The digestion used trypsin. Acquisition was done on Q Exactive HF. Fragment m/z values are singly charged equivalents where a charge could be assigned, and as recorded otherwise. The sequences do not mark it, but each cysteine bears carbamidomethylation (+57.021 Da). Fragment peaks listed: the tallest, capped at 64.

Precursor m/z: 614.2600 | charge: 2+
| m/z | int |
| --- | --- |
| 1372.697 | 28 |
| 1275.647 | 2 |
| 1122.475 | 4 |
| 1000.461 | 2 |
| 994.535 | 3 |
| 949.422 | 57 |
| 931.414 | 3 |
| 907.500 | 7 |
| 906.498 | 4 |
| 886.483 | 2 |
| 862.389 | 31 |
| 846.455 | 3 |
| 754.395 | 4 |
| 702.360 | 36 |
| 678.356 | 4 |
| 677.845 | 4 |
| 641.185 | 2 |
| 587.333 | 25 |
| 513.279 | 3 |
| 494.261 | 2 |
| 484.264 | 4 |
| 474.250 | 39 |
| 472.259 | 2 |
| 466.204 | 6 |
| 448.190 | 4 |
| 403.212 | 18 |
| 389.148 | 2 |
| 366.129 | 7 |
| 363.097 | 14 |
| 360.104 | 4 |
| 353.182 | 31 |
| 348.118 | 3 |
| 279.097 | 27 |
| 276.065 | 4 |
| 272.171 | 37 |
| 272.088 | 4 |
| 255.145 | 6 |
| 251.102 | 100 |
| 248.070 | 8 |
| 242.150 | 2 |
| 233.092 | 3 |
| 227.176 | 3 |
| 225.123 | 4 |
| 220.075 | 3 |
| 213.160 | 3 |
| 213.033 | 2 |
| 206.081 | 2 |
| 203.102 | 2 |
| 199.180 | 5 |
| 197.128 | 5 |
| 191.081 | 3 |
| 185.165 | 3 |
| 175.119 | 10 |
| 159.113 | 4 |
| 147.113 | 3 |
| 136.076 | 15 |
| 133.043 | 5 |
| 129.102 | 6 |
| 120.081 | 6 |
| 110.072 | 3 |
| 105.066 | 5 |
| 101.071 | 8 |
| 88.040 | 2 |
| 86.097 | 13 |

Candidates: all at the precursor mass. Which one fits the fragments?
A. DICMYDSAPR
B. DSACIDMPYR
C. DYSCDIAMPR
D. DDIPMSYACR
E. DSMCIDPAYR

(C)
Count the b and y ions that match: 3 for A, 1 for B, 11 for C, 1 for D and 1 for E.

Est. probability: 99%
Matched peaks: imm(L/I) = 86.097, a1 = 88.040, imm(C(cam)) = 133.043, imm(Y) = 136.076, y1 = 175.119, internal-SC-CO = 220.075, internal-SC = 248.070, a2 = 251.102, y2-NH3 = 255.145, y2 = 272.171, internal-CD = 276.065, b2 = 279.097, b3-H2O = 348.118, internal-SCD = 363.097, b3 = 366.129, internal-CDI = 389.148, y3 = 403.212, y4 = 474.250, y5 = 587.333, b5 = 641.185, y6 = 702.360, y7 = 862.389, y8-H2O = 931.414, y8 = 949.422